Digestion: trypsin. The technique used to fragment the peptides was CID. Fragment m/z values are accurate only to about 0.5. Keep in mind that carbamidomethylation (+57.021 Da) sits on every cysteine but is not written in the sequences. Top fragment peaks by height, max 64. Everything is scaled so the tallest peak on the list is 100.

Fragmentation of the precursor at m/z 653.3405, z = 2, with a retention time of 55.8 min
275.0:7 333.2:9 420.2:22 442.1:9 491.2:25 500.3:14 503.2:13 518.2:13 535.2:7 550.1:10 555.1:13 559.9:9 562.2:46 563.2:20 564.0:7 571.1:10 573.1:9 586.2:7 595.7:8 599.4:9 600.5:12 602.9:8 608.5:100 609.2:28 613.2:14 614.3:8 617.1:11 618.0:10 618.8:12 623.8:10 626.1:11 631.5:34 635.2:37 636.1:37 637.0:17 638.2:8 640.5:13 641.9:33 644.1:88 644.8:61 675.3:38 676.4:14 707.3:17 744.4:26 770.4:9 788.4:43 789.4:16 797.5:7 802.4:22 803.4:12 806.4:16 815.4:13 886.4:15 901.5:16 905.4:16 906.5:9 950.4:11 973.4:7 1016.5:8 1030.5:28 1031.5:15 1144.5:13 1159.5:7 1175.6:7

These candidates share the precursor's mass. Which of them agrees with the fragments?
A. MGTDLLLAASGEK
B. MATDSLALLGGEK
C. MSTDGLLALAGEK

Answer: A
Number of matched b and y ions: 16 for A, 7 for B and 5 for C.

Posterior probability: 99%
Assigned peaks:
644.1 precursor-18^2
562.2 y6
788.4 y8
675.3 y7
631.5 b6
1030.5 b11
744.4 b7
491.2 y5
420.2 y4
563.2 y6 M+1
901.5 y9
789.4 y8 M+1
886.4 b9
1031.5 b11 M+1
613.2 b6-18
676.4 y7 M+1
815.4 b8
518.2 b5
333.2 y3
770.4 y8-18
1016.5 y10
1159.5 b12
797.5 b8-18
973.4 b10